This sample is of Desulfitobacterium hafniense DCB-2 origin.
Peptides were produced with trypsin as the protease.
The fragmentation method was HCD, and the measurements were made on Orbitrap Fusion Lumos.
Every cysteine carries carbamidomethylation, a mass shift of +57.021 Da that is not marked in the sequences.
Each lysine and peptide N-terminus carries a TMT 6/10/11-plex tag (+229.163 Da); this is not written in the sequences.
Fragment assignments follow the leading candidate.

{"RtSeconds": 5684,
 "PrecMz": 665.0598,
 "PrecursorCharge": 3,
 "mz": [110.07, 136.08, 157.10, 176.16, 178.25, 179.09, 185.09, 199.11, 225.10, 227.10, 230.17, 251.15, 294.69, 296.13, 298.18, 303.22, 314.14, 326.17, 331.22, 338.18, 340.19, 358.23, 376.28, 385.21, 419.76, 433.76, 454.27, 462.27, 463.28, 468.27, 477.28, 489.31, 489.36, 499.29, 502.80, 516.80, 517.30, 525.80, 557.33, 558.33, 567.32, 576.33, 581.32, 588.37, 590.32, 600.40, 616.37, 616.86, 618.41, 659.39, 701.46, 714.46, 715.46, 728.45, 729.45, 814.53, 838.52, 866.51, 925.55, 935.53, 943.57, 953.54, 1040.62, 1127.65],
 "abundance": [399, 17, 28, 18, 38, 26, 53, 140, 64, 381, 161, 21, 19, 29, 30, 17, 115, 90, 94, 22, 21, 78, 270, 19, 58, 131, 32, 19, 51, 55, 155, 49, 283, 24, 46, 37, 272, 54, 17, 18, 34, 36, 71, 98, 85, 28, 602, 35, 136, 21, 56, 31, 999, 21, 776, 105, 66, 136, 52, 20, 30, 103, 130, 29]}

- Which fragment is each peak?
    376.28 y1 +K
  489.36 y2 +I
  618.41 y3 +E
  715.46 y4 +P
  358.23 y4++
  814.53 y5 +V
  943.57 y6 +E
  1040.62 y7 +P
  1127.65 y8 +S
  331.22 b1 +T
  517.30 b2 +W
  616.37 b3 +V
  729.45 b4 +L
  866.51 b5 +H
  433.76 b5++
  953.54 b6 +S
  477.28 b6++
  525.80 b7++ +P
  590.32 b8++ +E
  600.40 y3-H2O
  925.55 y6-H2O
  463.28 y6-H2O++
  499.29 b2-H2O
  935.53 b6-H2O
  468.27 b6-H2O++
  516.80 b7-H2O++
  581.32 b8-H2O++
  303.22 a1
  489.31 a2
  588.37 a3
  701.46 a4
  838.52 a5
  659.39 precursor-NH3+++
  157.10 SP-CO internal
  185.09 SP internal
  199.11 PE-CO internal
  225.10 HS internal
  227.10 PE internal
  251.15 LH internal
  296.13 SPE-H2O internal
  314.14 SPE internal
  326.17 PEV internal
  338.18 LHS internal
  340.19 PEI internal
  110.07 H immonium
  230.17 intact tag

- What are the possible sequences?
  TWVLHSPEVPEIK (confidence 0.99)

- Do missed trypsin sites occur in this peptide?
  None present.

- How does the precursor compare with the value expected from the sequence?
  Expected m/z 665.0556; deviation +6.3 ppm.

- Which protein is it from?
  Transcriptional regulator, PadR-like family (Dhaf_0838, B8FX15), residues 81 to 93.